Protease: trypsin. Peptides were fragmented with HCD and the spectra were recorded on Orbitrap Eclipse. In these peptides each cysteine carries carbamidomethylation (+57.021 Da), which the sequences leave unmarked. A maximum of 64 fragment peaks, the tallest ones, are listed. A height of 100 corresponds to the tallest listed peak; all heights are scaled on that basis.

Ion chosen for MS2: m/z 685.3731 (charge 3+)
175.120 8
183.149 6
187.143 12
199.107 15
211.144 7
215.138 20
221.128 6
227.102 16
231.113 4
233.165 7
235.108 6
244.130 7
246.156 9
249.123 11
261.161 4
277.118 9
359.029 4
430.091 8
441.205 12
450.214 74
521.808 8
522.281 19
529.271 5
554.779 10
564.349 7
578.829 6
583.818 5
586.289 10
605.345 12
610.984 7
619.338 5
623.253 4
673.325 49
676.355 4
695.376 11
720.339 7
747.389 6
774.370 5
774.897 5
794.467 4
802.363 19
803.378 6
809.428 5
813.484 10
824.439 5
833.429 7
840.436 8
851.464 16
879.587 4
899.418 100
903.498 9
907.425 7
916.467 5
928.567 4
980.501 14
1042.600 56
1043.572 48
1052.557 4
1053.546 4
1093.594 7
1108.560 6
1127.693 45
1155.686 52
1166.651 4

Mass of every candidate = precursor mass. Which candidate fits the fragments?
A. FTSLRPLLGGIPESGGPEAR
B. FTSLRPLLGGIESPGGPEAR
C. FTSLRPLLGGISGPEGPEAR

Answer: A (FTSLRPLLGGIPESGGPEAR). How many b and y ions match? 15 for A, 13 for B and 12 for C.

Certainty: 99%
Interpreted peaks: 175.120 -> y1 | 183.149 -> internal PL-CO | 199.107 -> internal PE-CO | 211.144 -> internal PL | 221.128 -> a2 | 227.102 -> internal PE | 231.113 -> b2-H2O | 246.156 -> y2 | 249.123 -> b2 | 441.205 -> y9-H2O++ | 450.214 -> y9++ | 521.808 -> b10++ | 529.271 -> y5 | 554.779 -> y12-H2O++ | 586.289 -> y6 | 605.345 -> b5 | 673.325 -> y7 | 802.363 -> y8 | 851.464 -> y17-NH3++ | 899.418 -> y9 | 903.498 -> y18++ | 928.567 -> b8 | 1042.600 -> b10 | 1127.693 -> a11 | 1155.686 -> b11